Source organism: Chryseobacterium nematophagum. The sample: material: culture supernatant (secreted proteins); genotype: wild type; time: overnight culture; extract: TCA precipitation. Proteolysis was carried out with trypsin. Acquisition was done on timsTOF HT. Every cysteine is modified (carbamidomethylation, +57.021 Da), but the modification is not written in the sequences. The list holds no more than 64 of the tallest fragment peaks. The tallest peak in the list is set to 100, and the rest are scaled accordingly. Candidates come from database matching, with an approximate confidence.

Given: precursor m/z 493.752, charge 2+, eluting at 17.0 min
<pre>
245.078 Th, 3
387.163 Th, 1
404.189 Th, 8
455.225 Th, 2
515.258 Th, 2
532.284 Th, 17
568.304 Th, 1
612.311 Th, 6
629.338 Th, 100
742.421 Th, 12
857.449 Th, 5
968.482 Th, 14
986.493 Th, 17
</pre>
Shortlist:
  EDLPKNDR, 0.99
Elemental formula: C40H67N13O16 | Calculated mass: 985.4829 Da | Share of listed intensity explained: 92% | Cleavages seen: 5 of 7 | Order not shown by the fragments: N6-R8
Peak assignments:
b2 245.078
y3-NH3 387.163
y3 404.189
internal-PKND 455.225
y4-NH3 515.258
y4 532.284
y5-NH3 612.311
y5 629.338
y6 742.421
y7 857.449
p 986.493